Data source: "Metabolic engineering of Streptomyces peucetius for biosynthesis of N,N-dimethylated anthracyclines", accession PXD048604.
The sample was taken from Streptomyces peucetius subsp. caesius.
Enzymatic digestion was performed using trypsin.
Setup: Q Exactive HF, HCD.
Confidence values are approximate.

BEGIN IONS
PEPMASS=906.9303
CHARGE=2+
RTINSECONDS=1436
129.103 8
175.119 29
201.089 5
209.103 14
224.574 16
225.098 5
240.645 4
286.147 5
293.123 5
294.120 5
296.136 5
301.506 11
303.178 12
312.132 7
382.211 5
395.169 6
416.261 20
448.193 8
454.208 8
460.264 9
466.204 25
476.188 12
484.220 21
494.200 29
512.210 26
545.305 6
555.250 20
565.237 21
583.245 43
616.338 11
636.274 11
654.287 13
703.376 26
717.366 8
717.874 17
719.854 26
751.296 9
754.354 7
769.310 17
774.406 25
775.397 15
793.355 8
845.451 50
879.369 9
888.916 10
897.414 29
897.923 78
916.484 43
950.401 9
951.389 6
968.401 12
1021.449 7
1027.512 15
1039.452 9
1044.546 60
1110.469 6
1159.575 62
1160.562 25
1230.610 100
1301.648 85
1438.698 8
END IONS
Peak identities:
175.12 → y1 +R
303.18 → y2 +Q
416.26 → y3 +L
545.31 → y4 +E
616.34 → y5 +A
703.38 → y6 +S
774.41 → y7 +A
845.45 → y8 +A
916.48 → y9 +A
1044.55 → y10 +Q
1159.58 → y11 +D
1230.61 → y12 +A
1301.65 → y13 +A
1438.70 → y14 +H
719.85 → y14(2+)
201.09 → b2 +EA
512.21 → b5 +SSH
583.25 → b6 +A
654.29 → b7 +A
769.31 → b8 +D
968.40 → b10 +QA
1039.45 → b11 +A
1110.47 → b12 +A
286.15 → y2-NH3
1027.51 → y10-NH3
754.35 → y15-H2O(2+)
494.20 → b5-H2O
565.24 → b6-H2O
636.27 → b7-H2O
751.30 → b8-H2O
879.37 → b9-H2O
950.40 → b10-H2O
951.39 → b10-NH3
476.19 → b10-NH3(2+)
1021.45 → b11-H2O
555.25 → a6
897.92 → p-H2O(2+)
209.10 → int. HA
225.10 → int. SH
294.12 → int. SSH-H2O
296.14 → int. SHA
312.13 → int. SSH
395.17 → int. HAAD
Assignment: EASSHAADQAAASAELQR
Probability: 0.99
Modified residues: none | Chemical formula: C72H117N25O30 | Bonds covered: 15 of 17 | Observed mass: 1811.846 Da